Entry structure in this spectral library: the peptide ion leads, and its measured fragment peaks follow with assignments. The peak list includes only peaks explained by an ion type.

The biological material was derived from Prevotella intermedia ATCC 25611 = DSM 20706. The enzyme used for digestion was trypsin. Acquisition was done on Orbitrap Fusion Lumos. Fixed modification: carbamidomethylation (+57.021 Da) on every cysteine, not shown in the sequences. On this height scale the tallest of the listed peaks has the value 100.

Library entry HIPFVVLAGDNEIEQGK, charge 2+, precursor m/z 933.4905
223.155 [100] <a2+>
251.150 [57] <b2+>
1616.835 [38] <y15+ 13C>
1615.831 [25] <y15+>
344.197 [16] <int. PFV>
110.071 [15] <imm H>
1060.492 [12] <y10+>
245.128 [12] <int. PF>
989.453 [11] <y9+>
1173.575 [11] <y11+>
443.266 [11] <int. PFVV>
1272.642 [7] <y12+>
817.405 [7] <y7+>
461.236 [7] <y4+>
556.350 [6] <int. PFVVL>
217.134 [5] <int. PF-CO>
627.387 [5] <int. PFVVLA>
1598.817 [4] <y15-NH3+>
574.319 [4] <y5+>
204.134 [4] <y2+>
315.167 [4] <y3-NH3+>
332.193 [4] <y3+>
443.226 [3] <y4-H2O+>
1372.714 [3] <y13+ 13C>
1371.713 [2] <y13+>
693.407 [2] <b6+>
457.282 [2] <int. IPFV>
129.102 [2] <y1-H2O+>
358.136 [2] <int. AGDN>
314.182 [2] <y3-H2O+>
147.112 [1] <y1+>
703.362 [1] <y6+>
1597.817 [1] <y15-H2O+>
594.339 [1] <b5+>
877.528 [1] <b8+>
806.497 [1] <b7+>
1255.623 [1] <y12-NH3+>
Posterior probability: 99%

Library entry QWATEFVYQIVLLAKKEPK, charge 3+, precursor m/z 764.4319
1025.672 [100] <y9+>
244.166 [85] <y2+>
926.604 [78] <y8+>
136.076 [73] <imm Y>
298.119 [70] <b2-NH3+>
844.401 [70] <b7-H2O+>
813.520 [66] <y7+>
287.151 [66] <a2+>
129.102 [61] <y1-H2O+>
839.013 [59] <y14++ 13C>
700.435 [57] <y6+>
1138.756 [52] <y10+>
715.441 [52] <y12++>
745.332 [50] <b6-H2O+>
838.511 [49] <y14++>
292.130 [47] <int. YQ>
1430.879 [45] <y12+ 13C>
953.554 [41] <y16++>
120.081 [38] <imm F>
629.398 [38] <y5+>
297.135 [36] <b2-H2O+>
1429.878 [36] <y12+>
355.198 [33] <y3-H2O+>
989.078 [33] <y17++>
1266.816 [31] <y11+>
1135.522 [31] <b9-H2O+>
147.113 [28] <y1+>
758.425 [28] <p-H2O+++>
369.156 [24] <b3-NH3+>
470.204 [24] <b4-NH3+>
598.263 [23] <b5-H2O+>
231.098 [23] <int. TE>
315.146 [23] <b2+>
173.092 [21] <int. AT>
159.092 [20] <imm W>
501.305 [20] <y4+>
1007.466 [18] <b8-H2O+>
277.118 [18] <int. EF>
463.805 [17] <y8++>
386.183 [17] <b3+>
378.167 [16] <int. TEF>
226.155 [16] <y2-H2O+>
247.144 [16] <int. FV>
Posterior probability: 99%